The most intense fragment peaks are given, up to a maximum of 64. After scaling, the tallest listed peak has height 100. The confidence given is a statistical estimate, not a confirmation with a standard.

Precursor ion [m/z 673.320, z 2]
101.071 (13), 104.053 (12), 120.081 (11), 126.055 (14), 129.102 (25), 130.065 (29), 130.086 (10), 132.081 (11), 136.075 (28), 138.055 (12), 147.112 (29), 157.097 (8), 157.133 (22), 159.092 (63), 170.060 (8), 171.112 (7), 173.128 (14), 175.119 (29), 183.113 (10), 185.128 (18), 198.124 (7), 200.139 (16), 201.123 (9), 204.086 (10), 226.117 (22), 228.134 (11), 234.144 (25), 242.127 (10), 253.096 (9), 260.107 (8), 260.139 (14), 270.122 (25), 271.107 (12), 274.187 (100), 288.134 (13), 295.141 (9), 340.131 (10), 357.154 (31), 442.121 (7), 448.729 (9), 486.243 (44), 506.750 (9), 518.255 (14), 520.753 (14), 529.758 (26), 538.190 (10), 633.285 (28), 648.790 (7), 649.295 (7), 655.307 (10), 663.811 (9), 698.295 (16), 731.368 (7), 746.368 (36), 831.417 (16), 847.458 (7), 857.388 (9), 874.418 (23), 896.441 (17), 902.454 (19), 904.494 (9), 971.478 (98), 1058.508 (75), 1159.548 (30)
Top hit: WTSPQLDEDVR, 99%
Mods: none | Molecular formula: C58H88N16O21 | Matched intensity: 57% | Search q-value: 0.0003 | Measured neutral mass: 1344.625 Da
Peak labels: 101.071 = imm. Q, 159.092 = imm. W, 175.119 = y1, 198.124 = int. PQ-CO, 226.117 = int. PQ, 260.139 = a2, 270.122 = b2-H2O, 274.187 = y2, 288.134 = b2, 357.154 = b3-H2O, 486.243 = y8^2, 518.255 = y4, 520.753 = y9-H2O^2, 529.758 = y9^2, 633.285 = y5, 698.295 = int. PQLDED, 746.368 = y6, 874.418 = y7, 971.478 = y8, 1058.508 = y9, 1159.548 = y10

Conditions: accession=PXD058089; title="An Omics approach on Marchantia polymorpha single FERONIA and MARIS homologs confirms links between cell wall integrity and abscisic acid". Material from Marchantia polymorpha was analysed. Recorded for this sample: run type: fraction series; material: thallus with rhizoids; pooled conditions: Tak-1, Tak-2, Mpfer-1, Mpmri-1; extract: strong cation exchange fractionation; fraction: SCX fraction 5. Protease: trypsin. MS2 spectra: HCD, acquired on Q Exactive Plus.